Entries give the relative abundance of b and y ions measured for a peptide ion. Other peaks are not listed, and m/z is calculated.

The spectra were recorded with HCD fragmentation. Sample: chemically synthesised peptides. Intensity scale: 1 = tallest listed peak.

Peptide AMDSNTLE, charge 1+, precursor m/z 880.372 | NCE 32
m/z 203.08 (0.54) [b2]  m/z 261.14 (0.32) [y2]  m/z 318.11 (1.00) [b3]  m/z 405.14 (0.41) [b4]
m/z 519.19 (0.30) [b5]  m/z 620.23 (0.90) [b6]  m/z 733.32 (0.15) [b7]

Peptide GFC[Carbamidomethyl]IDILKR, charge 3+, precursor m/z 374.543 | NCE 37
m/z 175.12 (0.84) [y1]  m/z 205.10 (0.06) [b2]  m/z 208.65 (0.01) [y3(2+)]  m/z 265.19 (0.06) [y4(2+)]
m/z 303.21 (0.29) [y2]  m/z 322.71 (0.09) [y5(2+)]  m/z 365.13 (0.01) [b3]  m/z 379.25 (0.03) [y6(2+)]
m/z 416.30 (0.51) [y3]  m/z 529.38 (0.56) [y4]  m/z 644.41 (1.00) [y5]  m/z 757.49 (0.10) [y6]

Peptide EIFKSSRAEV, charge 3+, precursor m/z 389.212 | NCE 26
m/z 237.64 (0.06) [y4(2+)]  m/z 243.13 (0.28) [b2]  m/z 303.17 (0.03) [b5(2+)]  m/z 324.67 (0.02) [y6(2+)]
m/z 460.25 (0.03) [b8(2+)]  m/z 462.25 (0.90) [y8(2+)]  m/z 474.27 (0.55) [y4]  m/z 518.79 (0.13) [y9(2+)]
m/z 561.30 (0.26) [y5]  m/z 648.33 (1.00) [y6]  m/z 776.43 (0.04) [y7]

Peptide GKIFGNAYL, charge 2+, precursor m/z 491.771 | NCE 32
m/z 132.10 (1.00) [y1]  m/z 186.12 (0.35) [b2]  m/z 295.17 (0.52) [y2]  m/z 299.21 (0.22) [b3]
m/z 344.69 (0.08) [b7(2+)]  m/z 446.28 (0.19) [b4]  m/z 617.34 (0.21) [b6]  m/z 688.38 (0.96) [b7]
m/z 851.44 (0.26) [b8]

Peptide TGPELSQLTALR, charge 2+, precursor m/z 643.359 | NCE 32
m/z 159.08 (0.04) [b2]  m/z 175.12 (0.09) [y1]  m/z 256.13 (0.06) [b3]  m/z 288.20 (0.04) [y2]
m/z 359.24 (0.09) [y3]  m/z 385.17 (0.13) [b4]  m/z 460.29 (0.19) [y4]  m/z 498.26 (0.06) [b5]
m/z 564.32 (0.59) [y10(2+)]  m/z 573.37 (0.20) [y5]  m/z 592.84 (0.05) [y11(2+)]  m/z 701.43 (0.24) [y6]
m/z 788.46 (1.00) [y7]  m/z 901.55 (0.51) [y8]  m/z 1030.59 (0.18) [y9]  m/z 1127.64 (0.06) [y10]
m/z 1184.66 (0.02) [y11]

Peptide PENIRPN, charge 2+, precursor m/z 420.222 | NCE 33
m/z 227.10 (0.35) [b2]  m/z 341.15 (0.46) [b3]  m/z 386.21 (0.77) [y3]  m/z 454.23 (0.04) [b4]
m/z 499.30 (0.22) [y4]  m/z 613.34 (1.00) [y5]  m/z 742.38 (0.95) [y6]

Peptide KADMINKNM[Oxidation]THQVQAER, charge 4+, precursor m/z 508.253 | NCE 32
m/z 175.12 (0.43) [y1]  m/z 200.14 (0.09) [b2]  m/z 304.16 (0.16) [y2]  m/z 315.17 (0.22) [b3]
m/z 375.20 (0.51) [y3]  m/z 434.23 (0.35) [y7(2+)]  m/z 446.21 (0.61) [b4]  m/z 484.75 (0.16) [y8(2+)]
m/z 491.24 (0.11) [y12(3+)]  m/z 503.26 (1.00) [y4]  m/z 558.27 (0.33) [y9(2+)]  m/z 559.29 (0.63) [b5]
m/z 602.33 (0.60) [y5]  m/z 615.29 (0.87) [y10(2+)]  m/z 679.34 (0.20) [y11(2+)]  m/z 730.38 (0.52) [y6]
m/z 736.36 (0.28) [y12(2+)]  m/z 867.44 (0.23) [y7]  m/z 968.49 (0.18) [y8]

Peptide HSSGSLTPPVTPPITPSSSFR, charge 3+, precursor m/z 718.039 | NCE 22
m/z 340.67 (0.01) [y6(2+)]  m/z 384.19 (0.02) [b8(2+)]  m/z 432.71 (0.03) [b9(2+)]  m/z 482.25 (0.03) [b10(2+)]
m/z 496.26 (0.03) [y9(2+)]  m/z 532.77 (0.09) [b11(2+)]  m/z 544.79 (1.00) [y10(2+)]  m/z 569.27 (0.01) [b6]
m/z 581.30 (0.03) [b12(2+)]  m/z 595.31 (0.12) [y11(2+)]  m/z 670.32 (0.20) [b7]  m/z 680.34 (0.05) [y6]
m/z 741.90 (0.19) [y14(2+)]  m/z 781.38 (0.02) [y7]  m/z 963.49 (0.08) [b10]  m/z 964.51 (0.04) [y19(2+)]
m/z 991.52 (0.09) [y9]  m/z 1064.54 (0.28) [b11]  m/z 1088.57 (0.16) [y10]  m/z 1189.62 (0.03) [y11]

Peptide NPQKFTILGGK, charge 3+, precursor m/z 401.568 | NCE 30
m/z 147.11 (0.20) [y1]  m/z 187.62 (0.06) [y4(2+)]  m/z 204.13 (0.26) [y2]  m/z 244.17 (0.04) [y5(2+)]
m/z 261.16 (0.89) [y3]  m/z 358.69 (0.03) [b6(2+)]  m/z 374.24 (1.00) [y4]  m/z 468.26 (0.08) [b4]
m/z 487.32 (0.24) [y5]  m/z 544.83 (0.04) [y10(2+)]  m/z 588.37 (0.10) [y6]  m/z 615.32 (0.05) [b5]
m/z 716.37 (0.16) [b6]  m/z 735.44 (0.03) [y7]  m/z 829.46 (0.06) [b7]  m/z 863.53 (0.04) [y8]

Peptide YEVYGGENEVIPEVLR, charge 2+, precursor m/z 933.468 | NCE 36
m/z 175.12 (0.15) [y1]  m/z 288.20 (0.07) [y2]  m/z 293.11 (1.00) [b2]  m/z 387.27 (0.13) [y3]
m/z 392.18 (0.17) [b3]  m/z 516.31 (0.02) [y4]  m/z 613.37 (0.94) [y5]  m/z 726.45 (0.29) [y6]
m/z 825.52 (0.24) [y7]  m/z 954.56 (0.13) [y8]  m/z 1041.42 (0.01) [b9]  m/z 1068.60 (0.21) [y9]
m/z 1197.65 (0.06) [y10]  m/z 1254.67 (0.15) [y11]  m/z 1311.69 (0.40) [y12]  m/z 1474.75 (0.19) [y13]
m/z 1573.82 (0.04) [y14]